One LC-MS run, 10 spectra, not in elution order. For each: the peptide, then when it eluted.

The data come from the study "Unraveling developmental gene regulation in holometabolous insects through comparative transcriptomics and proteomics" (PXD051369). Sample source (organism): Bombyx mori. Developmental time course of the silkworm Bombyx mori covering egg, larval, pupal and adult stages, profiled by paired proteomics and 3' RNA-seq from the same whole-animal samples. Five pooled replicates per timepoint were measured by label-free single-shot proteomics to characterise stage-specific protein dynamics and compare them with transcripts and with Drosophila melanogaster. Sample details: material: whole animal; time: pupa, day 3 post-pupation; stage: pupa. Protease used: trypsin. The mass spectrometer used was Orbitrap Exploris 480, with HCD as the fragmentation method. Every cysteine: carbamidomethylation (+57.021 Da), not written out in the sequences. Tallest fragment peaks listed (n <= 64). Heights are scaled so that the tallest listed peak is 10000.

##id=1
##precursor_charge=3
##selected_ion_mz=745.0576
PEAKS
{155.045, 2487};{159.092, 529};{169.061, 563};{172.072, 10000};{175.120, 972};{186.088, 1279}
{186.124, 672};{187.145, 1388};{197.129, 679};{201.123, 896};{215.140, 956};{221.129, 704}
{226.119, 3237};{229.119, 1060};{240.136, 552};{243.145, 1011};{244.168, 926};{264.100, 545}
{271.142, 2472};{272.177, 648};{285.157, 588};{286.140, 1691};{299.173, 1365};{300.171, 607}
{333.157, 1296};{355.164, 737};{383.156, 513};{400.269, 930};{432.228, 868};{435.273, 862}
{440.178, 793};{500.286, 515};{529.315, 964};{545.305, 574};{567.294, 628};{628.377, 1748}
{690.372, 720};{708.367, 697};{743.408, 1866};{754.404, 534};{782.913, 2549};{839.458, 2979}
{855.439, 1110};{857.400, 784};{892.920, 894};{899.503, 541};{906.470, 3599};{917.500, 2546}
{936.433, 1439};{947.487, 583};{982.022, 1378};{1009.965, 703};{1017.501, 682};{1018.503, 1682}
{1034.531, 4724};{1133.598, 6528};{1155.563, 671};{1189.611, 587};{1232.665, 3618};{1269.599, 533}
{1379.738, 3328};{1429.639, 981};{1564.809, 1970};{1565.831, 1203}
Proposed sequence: GNVEGVLGQFVVQYDVERPK
Assignment confidence: almost certain, 99%
Marked peaks:
155.045	b2-NH3
172.072	b2
186.088	int(GQ)
201.123	int(VE-CO)
229.119	int(VE)
243.145	a3
244.168	y2
271.142	b3
286.140	int(VEG)
299.173	int(LGQ)
333.157	int(GQF)
383.156	b4-NH3
400.269	y3
432.228	int(GQFV)
440.178	b5-NH3
529.315	y4
628.377	y5
690.372	y11 2+
708.367	b8-H2O
743.408	y6
754.404	y12 2+
782.913	y13 2+
839.458	y14 2+
906.470	y7
917.500	y16 2+
982.022	y17 2+
1017.501	y8-NH3
1034.531	y8
1133.598	y9
1232.665	y10
1379.738	y11
1564.809	y13
Apparently also in the isolation window: LTFSAGNICNHYFSADFLR [z=3] - y1 175.120, b2 215.140, y3 435.273, y7 855.439, y8 1018.503, y9 1155.563, y10 1269.599, y11 1429.639
Retention time: 102.0 min

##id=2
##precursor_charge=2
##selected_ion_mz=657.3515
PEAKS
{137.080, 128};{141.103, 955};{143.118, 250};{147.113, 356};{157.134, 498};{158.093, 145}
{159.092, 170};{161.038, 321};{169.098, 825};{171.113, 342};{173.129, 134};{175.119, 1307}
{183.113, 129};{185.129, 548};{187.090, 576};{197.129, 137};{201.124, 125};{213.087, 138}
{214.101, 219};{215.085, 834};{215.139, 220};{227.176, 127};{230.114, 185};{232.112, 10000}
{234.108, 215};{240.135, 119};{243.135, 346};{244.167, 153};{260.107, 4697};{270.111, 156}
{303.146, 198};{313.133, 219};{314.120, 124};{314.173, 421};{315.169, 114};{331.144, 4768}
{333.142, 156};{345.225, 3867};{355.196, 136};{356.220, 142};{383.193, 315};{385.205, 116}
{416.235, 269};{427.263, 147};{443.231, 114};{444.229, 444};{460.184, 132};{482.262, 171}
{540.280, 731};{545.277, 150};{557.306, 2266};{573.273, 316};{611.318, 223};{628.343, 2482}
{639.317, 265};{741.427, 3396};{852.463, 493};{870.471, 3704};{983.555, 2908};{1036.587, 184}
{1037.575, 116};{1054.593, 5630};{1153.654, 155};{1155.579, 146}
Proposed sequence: CVALELAPDGIR
Assignment confidence: almost certain, 99%
Marked peaks:
141.103	int(AP-CO)
143.118	int(VA-CO)
157.134	int(AL-CO)
158.093	y1-NH3
169.098	int(AP)
171.113	int(VA)
175.119	y1
185.129	int(AL)
213.087	int(PD)
215.139	int(LE-CO)
232.112	a2
243.135	int(LE)
260.107	b2
270.111	int(PDG)
303.146	a3
313.133	b3-H2O
314.173	int(ALE)
331.144	b3
345.225	y3
356.220	int(LEL)
383.193	int(PDGI)
416.235	a4
443.231	y4-NH3
444.229	b4
540.280	y5-NH3
545.277	a5
557.306	y5
573.273	b5
611.318	y6-NH3
628.343	y6
741.427	y7
852.463	y8-H2O
870.471	y8
983.555	y9
1036.587	y10-H2O
1037.575	y10-NH3
1054.593	y10
1153.654	y11
Retention time: 85.3 min

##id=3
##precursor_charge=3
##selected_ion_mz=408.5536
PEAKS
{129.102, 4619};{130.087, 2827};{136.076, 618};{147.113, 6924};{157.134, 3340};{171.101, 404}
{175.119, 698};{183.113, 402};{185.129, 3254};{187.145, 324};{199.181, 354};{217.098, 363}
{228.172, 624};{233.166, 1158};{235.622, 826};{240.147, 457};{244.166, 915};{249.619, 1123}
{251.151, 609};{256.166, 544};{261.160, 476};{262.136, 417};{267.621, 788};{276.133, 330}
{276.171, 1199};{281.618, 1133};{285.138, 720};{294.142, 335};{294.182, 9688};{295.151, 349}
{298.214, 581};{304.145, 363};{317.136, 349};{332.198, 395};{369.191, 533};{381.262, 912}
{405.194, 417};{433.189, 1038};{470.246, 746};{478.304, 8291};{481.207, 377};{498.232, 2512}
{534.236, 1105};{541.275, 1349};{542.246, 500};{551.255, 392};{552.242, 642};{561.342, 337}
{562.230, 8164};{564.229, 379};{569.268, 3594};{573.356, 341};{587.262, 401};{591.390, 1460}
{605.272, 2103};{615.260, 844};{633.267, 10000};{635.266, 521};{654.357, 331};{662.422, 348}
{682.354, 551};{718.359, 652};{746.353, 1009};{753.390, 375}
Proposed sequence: M(+15.99)REEAIALFK
Assignment confidence: almost certain, 99%
Marked peaks:
129.102	y1-H2O
130.087	y1-NH3
147.113	y1
157.134	int(AI-CO)
185.129	int(AI)
217.098	b3 2+
233.166	int(LF-CO)
240.147	b2-CH4SO
256.166	int(AIA)
261.160	int(LF)
276.171	y2-H2O
281.618	b4 2+
294.182	y2
298.214	int(IAL)
304.145	b2
317.136	b5 2+
332.198	int(ALF)
369.191	b3-CH4SO
405.194	a3
433.189	b3
478.304	y4
498.232	b4-CH4SO
534.236	a4
562.230	b4
569.268	b5-CH4SO
591.390	y5
605.272	a5
615.260	b5-H2O
633.267	b5
662.422	y6
682.354	b6-CH4SO
718.359	a6
746.353	b6
753.390	b7-CH4SO
Retention time: 62.0 min

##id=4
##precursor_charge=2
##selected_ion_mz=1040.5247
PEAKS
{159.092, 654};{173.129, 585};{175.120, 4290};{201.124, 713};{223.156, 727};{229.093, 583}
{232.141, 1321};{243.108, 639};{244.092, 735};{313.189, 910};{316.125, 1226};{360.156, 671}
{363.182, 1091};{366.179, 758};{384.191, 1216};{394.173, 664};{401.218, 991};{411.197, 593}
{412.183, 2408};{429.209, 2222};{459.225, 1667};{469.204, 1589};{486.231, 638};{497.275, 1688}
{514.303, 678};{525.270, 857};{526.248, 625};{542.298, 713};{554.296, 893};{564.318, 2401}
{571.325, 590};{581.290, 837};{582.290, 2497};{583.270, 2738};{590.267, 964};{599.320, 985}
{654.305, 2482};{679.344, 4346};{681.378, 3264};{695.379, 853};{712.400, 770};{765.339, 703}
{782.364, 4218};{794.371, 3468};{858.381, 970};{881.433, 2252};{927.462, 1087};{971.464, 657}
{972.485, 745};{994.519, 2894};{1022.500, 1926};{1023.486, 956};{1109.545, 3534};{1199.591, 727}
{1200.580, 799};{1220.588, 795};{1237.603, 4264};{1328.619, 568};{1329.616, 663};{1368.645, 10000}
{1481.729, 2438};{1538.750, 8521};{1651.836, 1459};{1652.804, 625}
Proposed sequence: ISGGNLGIMQDLVQAGYMGR
Assignment confidence: almost certain, 99%
Marked peaks:
173.129	a2
175.120	y1
201.124	b2
229.093	int(GGN)
232.141	y2
244.092	int(QD)
316.125	int(SGGN)
363.182	y3
401.218	a5
411.197	b5-H2O
412.183	b5-NH3
429.209	b5
514.303	a6
525.270	b6-NH3
526.248	y4
542.298	b6
571.325	a7
582.290	b7-NH3
583.270	y5
599.320	b7
654.305	y6
695.379	b8-NH3
712.400	b8
765.339	y7-NH3
782.364	y7
881.433	y8
994.519	y9
1109.545	y10
1220.588	y11-NH3
1237.603	y11
1368.645	y12
1481.729	y13
1538.750	y14
1651.836	y15
Retention time: 110.5 min

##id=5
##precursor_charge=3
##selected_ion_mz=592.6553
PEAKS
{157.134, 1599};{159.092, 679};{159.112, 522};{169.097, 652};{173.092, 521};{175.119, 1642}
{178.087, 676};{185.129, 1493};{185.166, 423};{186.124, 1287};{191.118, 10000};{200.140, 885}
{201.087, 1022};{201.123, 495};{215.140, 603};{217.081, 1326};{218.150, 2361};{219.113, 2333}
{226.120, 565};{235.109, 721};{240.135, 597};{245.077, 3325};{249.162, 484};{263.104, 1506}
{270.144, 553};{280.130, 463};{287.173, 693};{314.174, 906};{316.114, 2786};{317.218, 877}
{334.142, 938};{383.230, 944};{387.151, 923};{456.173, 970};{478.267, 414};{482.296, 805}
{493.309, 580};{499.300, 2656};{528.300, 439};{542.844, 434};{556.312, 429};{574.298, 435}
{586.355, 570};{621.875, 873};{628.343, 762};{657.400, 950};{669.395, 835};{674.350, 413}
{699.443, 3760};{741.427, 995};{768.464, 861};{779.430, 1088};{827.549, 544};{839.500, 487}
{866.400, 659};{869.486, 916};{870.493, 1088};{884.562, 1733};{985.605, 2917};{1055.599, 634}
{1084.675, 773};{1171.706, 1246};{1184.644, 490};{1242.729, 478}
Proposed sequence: AFDEAASVTGKPTALVAK
Assignment confidence: almost certain, 99%
Marked peaks:
157.134	int(AL-CO)
159.112	y3 2+
173.092	int(TA)
185.129	int(AL)
186.124	int(GK)
191.118	a2
200.140	y2-H2O
201.087	int(EA)
201.123	y2-NH3
217.081	int(DE-CO)
218.150	y2
219.113	b2
235.109	int(FD-CO)
245.077	int(DE)
263.104	int(FD)
270.144	int(PTA)
287.173	int(TGK)
316.114	int(DEA)
317.218	y3
334.142	b3
383.230	int(PTAL)
387.151	int(DEAA)
482.296	int(PTALV)
493.309	y10 2+
542.844	y11 2+
586.355	y12 2+
621.875	y13 2+
657.400	y14 2+
699.443	y7
779.430	y16 2+
827.549	y8
884.562	y9
985.605	y10
1084.675	y11
1171.706	y12
1242.729	y13
Retention time: 65.6 min

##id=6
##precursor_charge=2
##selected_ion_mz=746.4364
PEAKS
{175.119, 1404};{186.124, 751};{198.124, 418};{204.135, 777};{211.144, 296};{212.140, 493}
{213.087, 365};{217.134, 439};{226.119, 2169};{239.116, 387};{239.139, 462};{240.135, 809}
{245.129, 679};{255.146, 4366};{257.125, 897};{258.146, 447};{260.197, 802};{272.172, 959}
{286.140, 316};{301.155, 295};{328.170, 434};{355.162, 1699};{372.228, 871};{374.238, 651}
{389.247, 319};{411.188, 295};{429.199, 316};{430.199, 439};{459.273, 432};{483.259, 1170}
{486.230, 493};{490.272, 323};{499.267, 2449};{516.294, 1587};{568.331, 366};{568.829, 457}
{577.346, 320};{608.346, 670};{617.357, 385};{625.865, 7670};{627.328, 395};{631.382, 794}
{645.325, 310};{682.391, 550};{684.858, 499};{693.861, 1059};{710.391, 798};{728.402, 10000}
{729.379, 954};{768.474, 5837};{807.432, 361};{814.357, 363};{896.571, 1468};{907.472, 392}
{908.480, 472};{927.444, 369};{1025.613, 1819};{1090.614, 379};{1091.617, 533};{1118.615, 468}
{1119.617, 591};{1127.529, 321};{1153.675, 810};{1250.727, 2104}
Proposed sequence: AGIPQEKPVLGINR
Assignment confidence: almost certain, 99%
Marked peaks:
175.119	y1
355.162	int(PQE)
459.273	y4
483.259	int(PQEK)
568.331	y10-H2O 2+
568.829	y10-NH3 2+
577.346	y10 2+
617.357	y11-NH3 2+
625.865	y11 2+
768.474	y7
896.571	y8
1025.613	y9
1153.675	y10
1250.727	y11
Retention time: 59.8 min

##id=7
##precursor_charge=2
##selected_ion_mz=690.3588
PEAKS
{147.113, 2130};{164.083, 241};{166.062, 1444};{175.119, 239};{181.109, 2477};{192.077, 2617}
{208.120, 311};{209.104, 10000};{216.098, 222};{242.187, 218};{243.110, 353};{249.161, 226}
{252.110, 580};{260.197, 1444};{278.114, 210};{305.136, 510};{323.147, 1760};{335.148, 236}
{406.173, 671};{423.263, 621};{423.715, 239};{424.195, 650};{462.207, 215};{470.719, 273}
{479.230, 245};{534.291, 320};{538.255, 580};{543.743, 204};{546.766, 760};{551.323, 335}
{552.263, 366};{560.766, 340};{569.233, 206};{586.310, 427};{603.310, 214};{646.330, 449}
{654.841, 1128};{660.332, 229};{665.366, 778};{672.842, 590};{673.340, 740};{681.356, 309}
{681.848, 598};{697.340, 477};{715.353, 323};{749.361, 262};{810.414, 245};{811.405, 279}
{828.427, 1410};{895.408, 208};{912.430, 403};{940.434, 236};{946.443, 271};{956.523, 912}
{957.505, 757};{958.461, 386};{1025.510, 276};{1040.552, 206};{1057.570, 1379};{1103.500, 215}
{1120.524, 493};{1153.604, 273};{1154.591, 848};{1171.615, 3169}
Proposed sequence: AHNTKYNQYLK
Assignment confidence: almost certain, 99%
Marked peaks:
147.113	y1
181.109	a2
209.104	b2
216.098	int(NT)
242.187	y2-H2O
243.110	int(NQ)
252.110	int(HN)
260.197	y2
278.114	int(YN)
305.136	b3-H2O
323.147	b3
406.173	int(YNQ)
423.263	y3
424.195	b4
470.719	b8-NH3 2+
479.230	b8 2+
534.291	y4-NH3
551.323	y4
560.766	b9 2+
569.233	int(YNQY)
586.310	y9 2+
646.330	y10-NH3 2+
654.841	y10 2+
665.366	y5
681.356	precursor-H2O 2+
681.848	precursor-NH3 2+
697.340	b6-H2O
715.353	b6
811.405	y6-NH3
828.427	y6
940.434	b8-NH3
956.523	y7
1040.552	y8-NH3
1057.570	y8
1103.500	b9-NH3
1120.524	b9
1153.604	y9-H2O
1154.591	y9-NH3
1171.615	y9
Retention time: 30.2 min

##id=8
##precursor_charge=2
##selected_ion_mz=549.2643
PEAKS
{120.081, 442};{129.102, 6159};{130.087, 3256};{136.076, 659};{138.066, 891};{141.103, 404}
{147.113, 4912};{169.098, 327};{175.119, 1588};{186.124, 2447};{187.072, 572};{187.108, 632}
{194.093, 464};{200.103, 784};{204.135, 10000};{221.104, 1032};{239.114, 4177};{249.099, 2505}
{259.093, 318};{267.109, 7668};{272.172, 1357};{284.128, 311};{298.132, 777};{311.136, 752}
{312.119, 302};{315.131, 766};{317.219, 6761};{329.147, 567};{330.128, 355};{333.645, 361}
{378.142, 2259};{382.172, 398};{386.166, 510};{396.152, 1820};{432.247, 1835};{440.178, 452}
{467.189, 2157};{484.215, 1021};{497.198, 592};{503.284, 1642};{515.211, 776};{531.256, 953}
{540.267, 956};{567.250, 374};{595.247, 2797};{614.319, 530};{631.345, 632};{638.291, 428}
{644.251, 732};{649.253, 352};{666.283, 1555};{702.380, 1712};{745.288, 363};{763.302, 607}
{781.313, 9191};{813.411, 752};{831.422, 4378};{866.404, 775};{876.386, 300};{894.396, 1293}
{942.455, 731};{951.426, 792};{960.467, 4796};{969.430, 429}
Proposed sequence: HEEAQADLGK
Assignment confidence: almost certain, 99%
Marked peaks:
129.102	y1-H2O
130.087	y1-NH3
147.113	y1
186.124	y2-H2O
187.072	int(AD)
187.108	y2-NH3
200.103	int(AQ)
204.135	y2
239.114	a2
249.099	b2-H2O
259.093	int(EE)
267.109	b2
311.136	int(EAQ-H2O)
312.119	int(EEA-H2O)
315.131	int(QAD)
317.219	y3
329.147	int(EAQ)
330.128	int(EEA)
333.645	b6 2+
378.142	b3-H2O
386.166	int(AQAD)
396.152	b3
432.247	y4
467.189	b4
503.284	y5
567.250	a5
595.247	b5
614.319	y6-NH3
631.345	y6
638.291	a6
649.253	b6-NH3
666.283	b6
702.380	y7
763.302	b7-H2O
781.313	b7
813.411	y8-H2O
831.422	y8
866.404	a8
876.386	b8-H2O
894.396	b8
942.455	y9-H2O
951.426	b9
960.467	y9
Retention time: 21.7 min

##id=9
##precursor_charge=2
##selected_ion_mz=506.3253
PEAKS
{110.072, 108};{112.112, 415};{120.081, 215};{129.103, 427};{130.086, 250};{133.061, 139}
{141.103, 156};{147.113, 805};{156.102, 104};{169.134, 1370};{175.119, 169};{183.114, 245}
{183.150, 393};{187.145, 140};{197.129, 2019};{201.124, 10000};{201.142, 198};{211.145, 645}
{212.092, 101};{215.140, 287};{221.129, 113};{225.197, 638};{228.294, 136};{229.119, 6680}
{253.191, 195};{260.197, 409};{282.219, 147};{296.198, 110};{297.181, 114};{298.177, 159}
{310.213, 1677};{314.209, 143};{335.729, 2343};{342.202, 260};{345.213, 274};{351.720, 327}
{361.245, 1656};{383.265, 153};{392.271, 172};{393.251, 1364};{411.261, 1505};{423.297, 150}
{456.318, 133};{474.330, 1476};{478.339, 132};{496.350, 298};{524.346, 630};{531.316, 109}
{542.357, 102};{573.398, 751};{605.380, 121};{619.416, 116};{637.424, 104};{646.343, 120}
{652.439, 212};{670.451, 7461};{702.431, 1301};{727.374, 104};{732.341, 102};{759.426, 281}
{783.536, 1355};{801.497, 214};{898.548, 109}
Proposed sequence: DLLPVITLK
Assignment confidence: almost certain, 99%
Marked peaks:
129.103	y1-H2O
130.086	y1-NH3
147.113	y1
169.134	int(PV-CO)
183.150	int(LP-CO)
187.145	int(IT-CO)
197.129	int(PV)
201.124	a2
211.145	int(LP)
215.140	int(IT)
229.119	b2
260.197	y2
310.213	int(LPV)
314.209	a3
335.729	y6 2+
342.202	b3
361.245	y3
383.265	y7-H2O 2+
392.271	y7 2+
411.261	int(PVIT)
423.297	int(LLPV)
456.318	y4-H2O
474.330	y4
524.346	int(PVITL)
573.398	y5
652.439	y6-H2O
670.451	y6
783.536	y7
Retention time: 107.3 min

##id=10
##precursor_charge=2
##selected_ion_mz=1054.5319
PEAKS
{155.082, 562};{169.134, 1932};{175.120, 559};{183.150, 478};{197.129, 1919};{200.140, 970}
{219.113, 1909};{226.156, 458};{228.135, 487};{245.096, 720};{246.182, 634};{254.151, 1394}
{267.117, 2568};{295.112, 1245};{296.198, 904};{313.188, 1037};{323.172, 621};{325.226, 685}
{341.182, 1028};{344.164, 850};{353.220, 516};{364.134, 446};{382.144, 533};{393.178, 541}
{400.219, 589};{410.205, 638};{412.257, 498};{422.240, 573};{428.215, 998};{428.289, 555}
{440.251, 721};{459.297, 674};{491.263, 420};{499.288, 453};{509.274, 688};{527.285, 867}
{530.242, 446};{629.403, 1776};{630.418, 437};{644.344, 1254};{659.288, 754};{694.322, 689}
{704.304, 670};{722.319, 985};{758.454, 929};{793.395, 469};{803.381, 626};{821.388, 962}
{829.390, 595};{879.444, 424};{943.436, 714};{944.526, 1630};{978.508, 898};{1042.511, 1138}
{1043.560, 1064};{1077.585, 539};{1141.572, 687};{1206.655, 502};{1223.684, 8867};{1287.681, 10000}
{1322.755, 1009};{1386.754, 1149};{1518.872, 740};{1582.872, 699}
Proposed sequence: YMSSGPVVPM(+15.99)VWEGLNVVK
Assignment confidence: almost certain, 99%
Marked peaks:
246.182	y2
254.151	int(GPV)
267.117	a2
295.112	b2
296.198	int(PVV)
313.188	int(NVV)
341.182	int(SGPV)
344.164	int(VPM(+15.99))
353.220	int(GPVV)
364.134	b3-H2O
382.144	b3
459.297	y4
530.242	int(PM(+15.99)VW)
629.403	y6
644.344	y11 2+
659.288	int(PM(+15.99)VWE)
694.322	a7
704.304	b7-H2O
722.319	b7
758.454	y7
793.395	a8
803.381	b8-H2O
821.388	b8
944.526	y8
1223.684	y11-CH4SO
1287.681	y11
1322.755	y12-CH4SO
1386.754	y12
1518.872	y14-CH4SO
1582.872	y14
Retention time: 109.0 min